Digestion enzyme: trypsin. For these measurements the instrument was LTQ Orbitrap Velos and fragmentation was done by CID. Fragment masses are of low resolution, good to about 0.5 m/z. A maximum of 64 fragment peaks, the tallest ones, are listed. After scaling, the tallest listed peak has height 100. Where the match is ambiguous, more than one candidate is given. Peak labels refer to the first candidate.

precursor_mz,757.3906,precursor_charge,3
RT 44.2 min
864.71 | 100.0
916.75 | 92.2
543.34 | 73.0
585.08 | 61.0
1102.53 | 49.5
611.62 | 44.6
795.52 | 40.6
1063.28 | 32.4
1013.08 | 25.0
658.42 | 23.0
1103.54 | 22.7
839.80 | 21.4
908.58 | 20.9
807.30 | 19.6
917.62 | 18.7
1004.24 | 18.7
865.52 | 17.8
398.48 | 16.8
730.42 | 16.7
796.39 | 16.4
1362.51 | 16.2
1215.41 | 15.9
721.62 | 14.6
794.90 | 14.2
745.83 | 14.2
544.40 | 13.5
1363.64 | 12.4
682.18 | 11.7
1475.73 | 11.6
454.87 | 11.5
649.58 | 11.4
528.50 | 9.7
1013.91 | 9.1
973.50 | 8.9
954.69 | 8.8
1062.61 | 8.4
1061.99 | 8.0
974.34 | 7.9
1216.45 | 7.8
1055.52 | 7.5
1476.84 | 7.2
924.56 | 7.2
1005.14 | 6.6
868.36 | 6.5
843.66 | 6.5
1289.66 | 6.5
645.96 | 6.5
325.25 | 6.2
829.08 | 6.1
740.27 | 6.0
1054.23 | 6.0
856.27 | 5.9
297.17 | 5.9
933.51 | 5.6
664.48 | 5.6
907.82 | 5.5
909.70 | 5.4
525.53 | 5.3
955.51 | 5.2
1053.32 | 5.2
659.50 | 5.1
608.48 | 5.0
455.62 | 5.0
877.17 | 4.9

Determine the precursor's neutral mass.
The neutral mass is 2269.150 Da, from (m/z − 1.00728) × 3.

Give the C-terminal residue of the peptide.
It is lysine (K).

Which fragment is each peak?
543.34 [y5], 658.42 [y6], 795.52 [y7], 398.48 [y7^2], 908.58 [y8], 454.87 [y8^2], 1055.52 [y9], 528.50 [y9^2], 585.08 [y10^2], 721.62 [y13^2], 839.80 [y15^2], 916.75 [y17^2], 611.62 [y17^3], 973.50 [y18^2], 649.58 [y18^3], 325.25 [b3], 730.42 [b7], 1102.53 [b11], 608.48 [b12^2], 682.18 [b13^2], 1475.73 [b14], 807.30 [b15^2], 864.71 [b16^2], 1013.08 [b19^2], 1062.61 [b20^2], 954.69 [b18-H2O^2], 1004.24 [b19-H2O^2], 297.17 [a3], 544.40 [y5+i], 659.50 [y6+i], 796.39 [y7+i], 909.70 [y8+i], 1103.54 [b11+i], 1476.84 [b14+i]

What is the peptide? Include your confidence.
- (-17.03)-QNVNPGHVTGDLFIHDPTVVK (confidence 99%)

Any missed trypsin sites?
No missed sites.

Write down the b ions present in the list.
b3, b7, b11, b12, b13, b14, b15, b16, b19 and b20.

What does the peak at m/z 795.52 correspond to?
The peak at m/z 795.52 comes from y7, that is, the last 7 residues (HDPTVVK), charge 1+.